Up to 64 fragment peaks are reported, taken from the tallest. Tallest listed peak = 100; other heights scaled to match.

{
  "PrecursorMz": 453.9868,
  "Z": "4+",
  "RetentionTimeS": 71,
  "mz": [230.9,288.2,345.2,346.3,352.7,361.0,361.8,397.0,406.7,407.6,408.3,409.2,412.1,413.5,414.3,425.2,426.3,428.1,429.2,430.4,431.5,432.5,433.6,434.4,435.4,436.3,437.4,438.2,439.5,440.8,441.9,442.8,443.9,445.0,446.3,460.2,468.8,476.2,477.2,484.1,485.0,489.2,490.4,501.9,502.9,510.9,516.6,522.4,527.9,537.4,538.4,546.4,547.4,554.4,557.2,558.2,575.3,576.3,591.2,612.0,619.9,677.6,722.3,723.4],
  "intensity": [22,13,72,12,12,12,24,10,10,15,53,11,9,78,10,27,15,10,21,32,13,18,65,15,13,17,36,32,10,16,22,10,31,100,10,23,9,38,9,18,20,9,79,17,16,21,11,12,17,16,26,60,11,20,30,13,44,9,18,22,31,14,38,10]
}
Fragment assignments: 288.2: y2, 345.2: y3, 460.2: y4, 575.3: y5, 722.3: y6, 510.9: b9++, 546.4: b10++, 619.9: b11++, 677.6: b12++, 429.2: b4-H2O, 576.3: y5 13C, 723.4: y6 13C
Peptide: M[Oxidation]VVTLIHPIAM[Oxidation]DDGLR (high)
Elemental formula: C78H133N21O24S2; Theoretical neutral mass: 1811.9274 Da; Cleavages seen: 6 of 15; Neutral mass: 1811.918 Da; Stretches of unproven order: M1-I9, L15-R16

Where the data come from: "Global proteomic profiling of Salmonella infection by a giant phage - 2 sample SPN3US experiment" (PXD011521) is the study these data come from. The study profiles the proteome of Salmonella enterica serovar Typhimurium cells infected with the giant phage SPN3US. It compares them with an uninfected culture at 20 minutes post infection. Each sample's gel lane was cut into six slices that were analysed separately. Enzyme used for proteolysis: trypsin. Source instrument: LTQ Orbitrap Velos. Expect fragment mass errors of up to 0.5 m/z.